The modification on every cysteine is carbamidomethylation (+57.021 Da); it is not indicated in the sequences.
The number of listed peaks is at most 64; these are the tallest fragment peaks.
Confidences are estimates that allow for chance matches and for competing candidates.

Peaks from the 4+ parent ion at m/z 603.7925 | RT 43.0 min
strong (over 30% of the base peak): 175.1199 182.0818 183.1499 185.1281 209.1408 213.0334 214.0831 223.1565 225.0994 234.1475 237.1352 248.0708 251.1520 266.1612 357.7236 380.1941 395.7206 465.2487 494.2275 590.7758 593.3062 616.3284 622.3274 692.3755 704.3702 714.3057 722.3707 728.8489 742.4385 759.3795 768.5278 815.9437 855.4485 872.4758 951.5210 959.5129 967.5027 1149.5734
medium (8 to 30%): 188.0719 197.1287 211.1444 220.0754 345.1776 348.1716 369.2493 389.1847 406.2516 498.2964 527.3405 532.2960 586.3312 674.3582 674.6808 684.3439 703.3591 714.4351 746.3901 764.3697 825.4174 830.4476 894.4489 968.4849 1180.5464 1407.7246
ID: SCGSSSHENRPLDLLHKMESK (0.99)
PTMs: only the fixed ones
Molecular formula: C98H162N32O35S2
Calculated monoisotopic mass: 2411.1322 Da
Explained intensity: 34%
Bonds covered: 12 of 20
Protein: E3 ubiquitin-protein ligase HUWE1 (HUWE1, Q7Z6Z7)
Position in protein: 3258-3278
Observed mass: 2411.141 Da
Stretches of unproven order: S1-C2, E8-D13, M18-E19, S20-K21
Assigned peaks: 220.0754 [a2] | 234.1475 [y2] | 248.0708 [b2] | 345.1776 [y3-H2O] | 380.1941 [y6²⁺] | 389.1847 [int. KME] | 494.2275 [y4] | 616.3284 [y15³⁺] | 622.3274 [y5] | 674.3582 [y17³⁺] | 703.3591 [y18³⁺] | 714.3057 [b13²⁺] | 722.3707 [y19³⁺] | 759.3795 [y6] | 855.4485 [y14²⁺] | 872.4758 [y7] | 967.5027 [y16²⁺]

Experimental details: The sample was taken from Homo sapiens. The sample: material: cultured colon cancer cells; method: Q Exactive LC-MS/MS. Protein cleavage by trypsin. Fragmented using HCD.